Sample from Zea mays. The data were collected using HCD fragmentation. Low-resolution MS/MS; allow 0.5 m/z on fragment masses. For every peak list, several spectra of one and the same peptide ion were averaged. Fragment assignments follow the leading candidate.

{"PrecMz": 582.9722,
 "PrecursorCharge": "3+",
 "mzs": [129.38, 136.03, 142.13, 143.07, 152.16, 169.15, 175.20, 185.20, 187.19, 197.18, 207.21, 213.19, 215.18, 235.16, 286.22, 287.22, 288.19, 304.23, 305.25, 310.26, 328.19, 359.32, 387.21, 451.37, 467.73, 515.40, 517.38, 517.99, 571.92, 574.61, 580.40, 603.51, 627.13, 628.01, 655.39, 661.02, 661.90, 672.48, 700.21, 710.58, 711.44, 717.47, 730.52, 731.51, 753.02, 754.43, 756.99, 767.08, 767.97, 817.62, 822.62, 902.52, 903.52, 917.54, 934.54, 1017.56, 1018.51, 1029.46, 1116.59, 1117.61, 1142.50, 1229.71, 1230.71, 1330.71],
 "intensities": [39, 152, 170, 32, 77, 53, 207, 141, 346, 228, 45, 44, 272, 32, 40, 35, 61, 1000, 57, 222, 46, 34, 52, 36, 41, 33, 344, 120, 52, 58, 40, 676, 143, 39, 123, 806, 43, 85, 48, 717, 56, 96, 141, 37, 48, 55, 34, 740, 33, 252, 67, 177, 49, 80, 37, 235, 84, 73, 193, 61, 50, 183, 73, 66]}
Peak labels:
136.03 imm(Y)
175.20 y1
187.19 a2
197.18 b2-H2O
215.18 b2
286.22 y2-H2O
288.19 y4^2+
304.23 y2
310.26 b3-H2O
328.19 b3
467.73 y7^2+
517.38 y8^2+
603.51 y10^2+
655.39 y5-NH3
661.02 y11^2+
672.48 y5
710.58 y12^2+
754.43 y6-NH3
767.08 y13^2+
817.62 y14^2+
917.54 y7-NH3
934.54 y7
ID: LTLVDGDVYVPRDER
Confidence in the match: very strong
Modifications: none; Formula: C76H123N21O26; Monoisotopic mass: 1745.8948 Da; Cleavages seen: 11 of 14